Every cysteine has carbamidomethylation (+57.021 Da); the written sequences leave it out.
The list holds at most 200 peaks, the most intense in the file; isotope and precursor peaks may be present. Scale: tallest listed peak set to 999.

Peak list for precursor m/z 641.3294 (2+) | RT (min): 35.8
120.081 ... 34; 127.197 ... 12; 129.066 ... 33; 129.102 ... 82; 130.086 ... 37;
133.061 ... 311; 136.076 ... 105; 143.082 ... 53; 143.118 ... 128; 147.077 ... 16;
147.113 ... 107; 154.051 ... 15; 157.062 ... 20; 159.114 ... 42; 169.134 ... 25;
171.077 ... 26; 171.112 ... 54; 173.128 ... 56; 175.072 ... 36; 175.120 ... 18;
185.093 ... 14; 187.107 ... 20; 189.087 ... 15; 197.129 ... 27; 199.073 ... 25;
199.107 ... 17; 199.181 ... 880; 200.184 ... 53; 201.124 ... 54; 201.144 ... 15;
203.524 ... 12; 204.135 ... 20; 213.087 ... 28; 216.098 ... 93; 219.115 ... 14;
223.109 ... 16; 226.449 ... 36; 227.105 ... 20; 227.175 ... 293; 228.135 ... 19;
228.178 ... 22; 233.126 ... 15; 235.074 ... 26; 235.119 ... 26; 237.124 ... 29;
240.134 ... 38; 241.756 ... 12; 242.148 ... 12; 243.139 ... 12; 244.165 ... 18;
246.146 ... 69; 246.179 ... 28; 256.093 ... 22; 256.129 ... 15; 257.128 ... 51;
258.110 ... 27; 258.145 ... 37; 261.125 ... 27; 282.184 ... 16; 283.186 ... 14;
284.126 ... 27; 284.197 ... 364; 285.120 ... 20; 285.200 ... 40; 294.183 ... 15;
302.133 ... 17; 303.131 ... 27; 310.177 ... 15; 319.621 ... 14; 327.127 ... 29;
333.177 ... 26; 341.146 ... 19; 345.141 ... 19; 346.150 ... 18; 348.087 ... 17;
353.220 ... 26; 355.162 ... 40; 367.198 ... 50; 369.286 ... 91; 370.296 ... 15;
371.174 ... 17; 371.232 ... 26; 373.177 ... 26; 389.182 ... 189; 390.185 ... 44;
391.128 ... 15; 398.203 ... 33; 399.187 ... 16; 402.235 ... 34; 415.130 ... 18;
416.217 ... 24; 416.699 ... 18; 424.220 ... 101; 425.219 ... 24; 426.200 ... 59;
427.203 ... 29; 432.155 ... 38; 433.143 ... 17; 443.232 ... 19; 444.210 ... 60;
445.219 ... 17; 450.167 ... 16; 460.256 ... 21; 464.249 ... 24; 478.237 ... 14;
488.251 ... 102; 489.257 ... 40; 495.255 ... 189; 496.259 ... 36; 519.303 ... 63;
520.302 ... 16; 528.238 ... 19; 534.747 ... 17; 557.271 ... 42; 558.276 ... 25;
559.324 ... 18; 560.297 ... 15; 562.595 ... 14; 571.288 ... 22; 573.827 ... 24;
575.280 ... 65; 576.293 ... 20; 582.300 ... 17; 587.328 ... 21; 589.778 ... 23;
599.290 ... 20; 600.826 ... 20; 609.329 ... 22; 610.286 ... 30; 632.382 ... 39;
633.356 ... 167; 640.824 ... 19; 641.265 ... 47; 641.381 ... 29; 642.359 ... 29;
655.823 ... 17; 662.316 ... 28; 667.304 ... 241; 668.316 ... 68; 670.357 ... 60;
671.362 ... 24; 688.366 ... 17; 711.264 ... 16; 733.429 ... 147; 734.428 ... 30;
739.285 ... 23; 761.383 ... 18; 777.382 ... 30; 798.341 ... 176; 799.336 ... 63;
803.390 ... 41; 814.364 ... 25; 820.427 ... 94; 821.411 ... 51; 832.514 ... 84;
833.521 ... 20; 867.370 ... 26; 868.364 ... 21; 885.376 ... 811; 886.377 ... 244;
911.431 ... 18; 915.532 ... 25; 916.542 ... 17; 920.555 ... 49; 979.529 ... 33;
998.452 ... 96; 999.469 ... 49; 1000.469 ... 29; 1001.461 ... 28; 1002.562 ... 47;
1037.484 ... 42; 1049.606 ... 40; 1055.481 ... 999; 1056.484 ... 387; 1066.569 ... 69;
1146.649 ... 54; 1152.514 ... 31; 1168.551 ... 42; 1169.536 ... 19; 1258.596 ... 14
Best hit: LIGISMGDAGGYK [99%]
PTMs: none | Calculated mass: 1280.6435 Da | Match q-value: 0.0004 | Order taken from the database: none
Fragment annotation:
ion	m/z
y11	1055.481
a2	199.181
y9	885.376
y11 13C	1056.484
b3	284.197
b2	227.175
y9 13C	886.377
y7	667.304
GISM internal	389.182
y5	495.255
y8	798.341
IG-CO internal	143.118
y1	147.113
Y immonium	136.076
y4	424.220
y10	998.452
y1-H2O	129.102
IS-CO internal	173.128
IG internal	171.112
IS internal	201.124
a2 13C	200.184
y3	367.198
GISM internal 13C	390.185
b3 13C	285.200
GIS-H2O internal	240.134
y1-NH3	130.086
GIS internal	258.145
y5 13C	496.259
AG internal	129.066
y6	610.286
y9-H2O	867.370
b2 13C	228.178
y2	310.177
SMGD internal	391.128

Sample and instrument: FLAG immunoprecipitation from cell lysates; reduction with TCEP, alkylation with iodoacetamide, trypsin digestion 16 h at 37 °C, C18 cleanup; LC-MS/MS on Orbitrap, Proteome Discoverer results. Experimental condition: organism: Mycobacterium smegmatis; material: cell lysate immunoprecipitate; treatment: anti-FLAG pull-down; time: 12 h growth. The protease used was trypsin. Peptides were fragmented with HCD and the spectra were recorded on orbitrap.